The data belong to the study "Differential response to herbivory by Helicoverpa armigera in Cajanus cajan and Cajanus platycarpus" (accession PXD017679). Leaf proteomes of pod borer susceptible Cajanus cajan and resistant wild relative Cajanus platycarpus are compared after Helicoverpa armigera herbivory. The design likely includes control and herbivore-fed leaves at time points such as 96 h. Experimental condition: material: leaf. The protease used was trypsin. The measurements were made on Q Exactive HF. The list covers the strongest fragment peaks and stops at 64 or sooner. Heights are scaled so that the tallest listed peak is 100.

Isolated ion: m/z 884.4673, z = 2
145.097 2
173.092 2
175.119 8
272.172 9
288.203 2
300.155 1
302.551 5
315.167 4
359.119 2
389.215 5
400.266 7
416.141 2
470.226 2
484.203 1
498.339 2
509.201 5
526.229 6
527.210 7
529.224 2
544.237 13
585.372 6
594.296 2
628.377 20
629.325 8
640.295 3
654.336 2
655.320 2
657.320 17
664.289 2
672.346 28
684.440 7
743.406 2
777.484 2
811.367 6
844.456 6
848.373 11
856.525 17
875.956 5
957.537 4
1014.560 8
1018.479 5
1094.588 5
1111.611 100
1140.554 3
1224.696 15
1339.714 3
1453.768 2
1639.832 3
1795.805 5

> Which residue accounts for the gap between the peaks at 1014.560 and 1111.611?
The residue mass of proline (P) is 97.053, which matches the gap of 97.051.

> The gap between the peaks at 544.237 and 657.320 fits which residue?
gap=113.083; residue=leucine or isoleucine (L/I); residue mass=113.084

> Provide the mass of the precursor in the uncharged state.
Mass (neutral) 1766.920 Da, computed as (m/z − 1.00728) × 2.

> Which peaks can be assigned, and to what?
175.119 (y1), 272.172 (y2), 400.266 (y3), 628.377 (y5), 743.406 (y6), 844.456 (y7), 957.537 (y8), 1014.560 (y9), 1111.611 (y10), 1224.696 (y11), 1339.714 (y12), 1453.768 (y13), 1639.832 (y15), 315.167 (b3), 544.237 (b5), 657.320 (b6), 1140.554 (b11), 1094.588 (y10-NH3), 526.229 (b5-H2O), 527.210 (b5-NH3), 640.295 (b6-NH3), 629.325 (a6), 875.956 (p-NH3²⁺), 359.119 (int END), 416.141 (int GEND)

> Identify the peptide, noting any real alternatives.
1. KGENDLPGLTDVEKPR - confident, 99%